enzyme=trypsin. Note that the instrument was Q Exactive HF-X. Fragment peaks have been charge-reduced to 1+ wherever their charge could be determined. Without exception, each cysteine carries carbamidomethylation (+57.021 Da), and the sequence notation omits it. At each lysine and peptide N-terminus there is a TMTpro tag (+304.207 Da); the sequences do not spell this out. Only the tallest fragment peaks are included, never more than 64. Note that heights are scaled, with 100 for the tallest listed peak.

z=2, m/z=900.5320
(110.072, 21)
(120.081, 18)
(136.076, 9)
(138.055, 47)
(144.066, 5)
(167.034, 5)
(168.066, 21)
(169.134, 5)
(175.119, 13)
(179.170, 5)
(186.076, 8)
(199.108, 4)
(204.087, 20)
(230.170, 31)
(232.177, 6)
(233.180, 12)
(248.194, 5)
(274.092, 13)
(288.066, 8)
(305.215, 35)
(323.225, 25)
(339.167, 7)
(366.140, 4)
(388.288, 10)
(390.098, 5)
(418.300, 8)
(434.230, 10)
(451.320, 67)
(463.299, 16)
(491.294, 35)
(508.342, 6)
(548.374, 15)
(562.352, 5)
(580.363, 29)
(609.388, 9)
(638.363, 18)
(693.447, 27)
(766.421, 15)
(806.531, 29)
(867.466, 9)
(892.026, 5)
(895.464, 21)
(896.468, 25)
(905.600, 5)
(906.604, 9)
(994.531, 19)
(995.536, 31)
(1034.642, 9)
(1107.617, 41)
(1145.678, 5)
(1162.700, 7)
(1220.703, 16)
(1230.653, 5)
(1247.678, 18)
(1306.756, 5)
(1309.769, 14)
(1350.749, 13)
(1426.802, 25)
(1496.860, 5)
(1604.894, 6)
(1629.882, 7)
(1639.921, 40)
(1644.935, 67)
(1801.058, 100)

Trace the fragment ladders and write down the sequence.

Precursor: m/z 900.5320; charge: 2+; neutral mass: 1799.049 Da.

The y series goes from the C-terminus, and its starting value is water plus a proton (19.018):
y1 451.320: +432.302 = K(+304.21)
y2 580.363: +129.043 = E
y3 693.447: +113.084 = L/I
y4 806.531: +113.084 = L/I
y5 905.600: +99.069 = V
y6 1034.642: +129.042 = E
y7 1162.700: +128.058 = Q
y8 1309.769: +147.069 = F
Remaining mass between the last y ion and MH+: 490.29 = W with the terminal +304.21

b fragments, read from the N-terminus, starting with one proton (1.007):
b1 491.294: +490.287 = W with the terminal +304.21
b2 638.363: +147.069 = F
b3 766.421: +128.058 = Q
b4 895.464: +129.043 = E
b5 994.531: +99.067 = V
b6 1107.617: +113.086 = L/I
b7 1220.703: +113.086 = L/I
Remainder from the last b ion to MH+ minus water: 561.34 = a gap, perhaps E + K(+304.21)

For the matched peptide, WFQEVLLEK, the calculated mass is 1799.048 Da. These steps cannot tell L from I.

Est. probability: 0.99
Matched peaks: 120.081 (imm F), 305.215 (cleaved tag), 451.320 (y1), 463.299 (a1), 491.294 (b1), 562.352 (y2-H2O), 580.363 (y2), 638.363 (b2), 693.447 (y3), 766.421 (b3), 806.531 (y4), 867.466 (a4), 892.026 (prec-NH3^2+), 895.464 (b4), 905.600 (y5), 994.531 (b5), 1034.642 (y6), 1107.617 (b6), 1145.678 (y7-NH3), 1162.700 (y7), 1220.703 (b7), 1309.769 (y8)